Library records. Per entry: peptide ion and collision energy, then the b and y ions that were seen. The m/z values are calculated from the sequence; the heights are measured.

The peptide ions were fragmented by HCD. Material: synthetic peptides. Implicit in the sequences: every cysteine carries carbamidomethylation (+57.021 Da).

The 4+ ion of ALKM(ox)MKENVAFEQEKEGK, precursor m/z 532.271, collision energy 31
147.11 160 y1
185.13 270 b2
204.13 480 y2
231.14 40 y4^2+
295.66 20 y5^2+
313.22 60 b3
333.18 170 y3
359.69 80 y6^2+
360.20 50 b6^2+
378.20 20 b10^3+
388.87 10 y10^3+
424.21 110 y7^2+
424.72 110 b7^2+
460.26 50 b4
461.27 230 y4
470.24 110 b12^3+
481.74 220 b8^2+
497.75 330 y8^2+
512.59 50 y13^3+
512.92 60 b13^3+
531.28 310 b9^2+
533.26 999 y9^2+
556.28 100 y14^3+
566.80 290 b10^2+
582.80 120 y10^2+
590.31 310 y5
605.29 200 y15^3+
639.82 110 y11^2+
640.33 210 b11^2+
641.65 40 b16^3+
647.99 529 y16^3+
660.66 30 b17^3+
685.68 60 y17^3+
704.34 100 y12^2+
704.85 130 b12^2+
718.37 230 y6
719.39 110 b6
768.39 50 y13^2+
768.88 60 b13^2+
833.40 20 b14^2+
833.91 60 y14^2+
847.42 200 y7
848.44 100 b7
907.43 30 y15^2+
962.48 20 b8
994.48 180 y8
1061.55 10 b9
1065.52 90 y9

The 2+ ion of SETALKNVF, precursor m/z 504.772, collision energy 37
166.09 889 y1
217.08 999 b2
265.15 70 y2
318.13 180 b3
379.20 40 y3
389.17 190 b4
502.25 130 b5
507.29 320 y4
620.38 160 y5
630.35 40 b6
691.41 70 y6
744.39 350 b7
792.46 60 y7
843.46 70 b8

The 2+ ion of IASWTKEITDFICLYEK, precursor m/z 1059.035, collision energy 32
147.11 400 y1
185.13 420 b2
272.16 440 b3
276.16 440 y2
439.22 859 y3
458.24 130 b4
552.30 420 y4
559.29 190 b5
573.30 140 b10^2+
646.83 160 b11^2+
687.38 150 b6
703.37 130 b12^2+
712.33 999 y5
779.89 200 y12^2+
783.39 110 b13^2+
816.43 699 b7
825.42 240 y6
830.42 160 y13^2+
923.46 150 y14^2+
929.51 410 b8
966.97 300 y15^2+
972.49 549 y7
1002.49 150 y16^2+
1030.56 120 b9
1087.51 350 y8
1145.58 250 b10
1188.56 889 y9
1292.65 260 b11
1301.64 639 y10
1405.74 270 b12
1430.69 879 y11
1558.78 460 y12
1565.77 90 b13
1659.83 390 y13
1841.91 40 b15
1845.91 40 y14